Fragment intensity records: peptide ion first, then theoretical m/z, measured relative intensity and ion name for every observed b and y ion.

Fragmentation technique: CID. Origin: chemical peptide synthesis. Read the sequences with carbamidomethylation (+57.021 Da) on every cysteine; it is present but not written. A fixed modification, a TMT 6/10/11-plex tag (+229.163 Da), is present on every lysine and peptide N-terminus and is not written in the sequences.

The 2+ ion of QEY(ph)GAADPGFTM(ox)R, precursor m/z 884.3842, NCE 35
<pre>
358.229; 1 b1,
487.271; 2 b2,
724.345; 72 y6,
730.301; 1 b3,
839.372; 2 y7,
858.360; 2 b5,
929.397; 3 b6,
1044.424; 100 b7
</pre>

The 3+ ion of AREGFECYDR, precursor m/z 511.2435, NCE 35
<pre>
175.119; 11 y1,
229.158; 1 b2 2+,
290.146; 1 y2,
293.679; 1 b3 2+,
395.724; 1 b5 2+,
453.209; 4 y3,
460.245; 8 b6 2+,
540.261; 5 b7 2+,
613.240; 9 y4,
621.792; 4 b8 2+,
643.372; 4 b4,
679.306; 100 b9 2+,
742.282; 4 y5,
946.372; 1 y7
</pre>

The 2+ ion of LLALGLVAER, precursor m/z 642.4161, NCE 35
<pre>
304.162; 2 y2,
322.690; 1 y6 2+,
343.254; 67 b1,
375.199; 6 y3,
456.338; 60 b2,
474.267; 9 y4,
527.375; 85 b3,
587.351; 8 y5,
644.373; 4 y6,
697.481; 49 b5,
757.457; 43 y7,
810.565; 66 b6,
828.494; 72 y8,
909.633; 45 b7,
941.578; 100 y9,
980.671; 24 b8,
1109.713; 38 b9
</pre>